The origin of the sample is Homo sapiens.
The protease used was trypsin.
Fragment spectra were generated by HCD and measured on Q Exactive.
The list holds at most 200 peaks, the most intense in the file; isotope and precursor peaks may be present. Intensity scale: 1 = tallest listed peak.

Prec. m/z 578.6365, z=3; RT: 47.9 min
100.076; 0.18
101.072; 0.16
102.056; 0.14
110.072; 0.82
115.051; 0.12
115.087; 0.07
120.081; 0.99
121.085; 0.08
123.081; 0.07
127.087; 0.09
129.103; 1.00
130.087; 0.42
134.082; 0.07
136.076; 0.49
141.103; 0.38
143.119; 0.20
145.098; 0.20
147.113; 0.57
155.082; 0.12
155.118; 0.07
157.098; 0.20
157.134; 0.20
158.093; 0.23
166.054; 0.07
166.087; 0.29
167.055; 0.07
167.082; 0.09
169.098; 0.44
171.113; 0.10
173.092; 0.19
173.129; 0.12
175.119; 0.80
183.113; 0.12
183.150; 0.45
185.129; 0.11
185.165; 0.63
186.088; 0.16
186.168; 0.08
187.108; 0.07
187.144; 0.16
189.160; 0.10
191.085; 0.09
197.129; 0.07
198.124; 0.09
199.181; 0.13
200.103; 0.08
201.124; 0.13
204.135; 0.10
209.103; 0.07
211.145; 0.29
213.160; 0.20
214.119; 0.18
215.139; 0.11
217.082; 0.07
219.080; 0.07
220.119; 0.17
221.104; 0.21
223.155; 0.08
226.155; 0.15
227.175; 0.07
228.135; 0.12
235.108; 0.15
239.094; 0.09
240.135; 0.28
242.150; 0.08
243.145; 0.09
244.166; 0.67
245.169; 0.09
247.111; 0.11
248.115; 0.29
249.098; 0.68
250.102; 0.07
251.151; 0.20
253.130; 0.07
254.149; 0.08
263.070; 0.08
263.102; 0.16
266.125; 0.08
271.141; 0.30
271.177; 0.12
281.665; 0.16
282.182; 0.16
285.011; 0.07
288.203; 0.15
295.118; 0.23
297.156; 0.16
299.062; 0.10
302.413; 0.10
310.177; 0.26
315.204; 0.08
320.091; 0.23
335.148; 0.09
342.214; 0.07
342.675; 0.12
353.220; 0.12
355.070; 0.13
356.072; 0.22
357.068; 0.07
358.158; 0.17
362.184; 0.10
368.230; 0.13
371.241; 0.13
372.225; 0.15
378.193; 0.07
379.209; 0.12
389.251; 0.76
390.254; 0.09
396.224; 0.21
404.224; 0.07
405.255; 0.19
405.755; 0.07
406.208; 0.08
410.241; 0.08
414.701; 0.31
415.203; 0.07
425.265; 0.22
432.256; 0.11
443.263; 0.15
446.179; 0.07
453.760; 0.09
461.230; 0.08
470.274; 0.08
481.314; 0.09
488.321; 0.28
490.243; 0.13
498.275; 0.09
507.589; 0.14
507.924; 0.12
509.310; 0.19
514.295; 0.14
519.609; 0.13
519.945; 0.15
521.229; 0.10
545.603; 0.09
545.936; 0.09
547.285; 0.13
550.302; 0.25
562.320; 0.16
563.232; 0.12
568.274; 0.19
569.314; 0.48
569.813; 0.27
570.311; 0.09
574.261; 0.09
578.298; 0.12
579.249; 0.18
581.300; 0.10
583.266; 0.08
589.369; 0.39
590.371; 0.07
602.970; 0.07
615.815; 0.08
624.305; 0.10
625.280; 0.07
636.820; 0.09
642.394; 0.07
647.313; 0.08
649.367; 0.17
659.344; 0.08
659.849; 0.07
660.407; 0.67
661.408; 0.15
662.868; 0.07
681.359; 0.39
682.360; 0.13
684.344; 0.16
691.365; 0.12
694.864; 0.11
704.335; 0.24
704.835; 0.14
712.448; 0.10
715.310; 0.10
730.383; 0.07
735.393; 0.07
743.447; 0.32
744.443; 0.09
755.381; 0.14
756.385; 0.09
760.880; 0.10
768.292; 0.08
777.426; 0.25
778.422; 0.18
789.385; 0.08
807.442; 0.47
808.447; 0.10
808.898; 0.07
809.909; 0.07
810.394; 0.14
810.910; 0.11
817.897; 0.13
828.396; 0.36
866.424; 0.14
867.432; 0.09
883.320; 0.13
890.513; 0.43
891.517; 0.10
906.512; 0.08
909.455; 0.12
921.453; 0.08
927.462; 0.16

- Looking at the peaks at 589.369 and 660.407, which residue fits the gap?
  The two peaks differ by 71.038; this matches alanine (A), residue mass 71.037.

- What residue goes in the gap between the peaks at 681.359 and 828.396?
  A gap of 147.037 fits methionine (M) with oxidation, residue mass 147.035.

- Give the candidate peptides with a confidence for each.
  LPAAGVGDM[Oxidation]VM[Oxidation]ATVK[GG]K
Match confidence: 0.99
Close rivals: none found

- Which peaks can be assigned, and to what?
  y1-H2O 129.103
y1-NH3 130.087
y1 147.113
a2 183.150
internal AAG 200.103
b2 211.145
internal GVG 214.119
internal AGV 228.135
internal PAA 240.135
b3 282.182
internal PAAG 297.156
internal GDM[Oxidation] 320.091
b4 353.220
y2-H2O 371.241
y2-NH3 372.225
y2 389.251
y2 M+1 390.254
internal PAAGV 396.224
y6++ 404.224
b5 410.241
internal TVK[GG] 443.263
y7++ 453.760
a6 481.314
y3 488.321
b6 509.310
y4 589.369
y4 M+1 590.371
y5-H2O 642.394
y5 660.407
y5 M+1 661.408
b8 681.359
b8 M+1 682.360
y6-CH4SO 743.447
y6 807.442
y6 M+1 808.447
y15++ 810.910
b9 828.396
y7 906.512
b10-H2O 909.455
b10 927.462

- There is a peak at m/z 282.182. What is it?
  m/z 282.182 is assigned as b3, that is, the first 3 residues (LPA), charge 1+.

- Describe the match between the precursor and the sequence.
  Calculation gives m/z 578.6357, hence an error of +1.4 ppm.

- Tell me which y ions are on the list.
  y1, y2, y3, y4, y5, y6, y7 and y15.

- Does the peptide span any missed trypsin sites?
  No site was missed.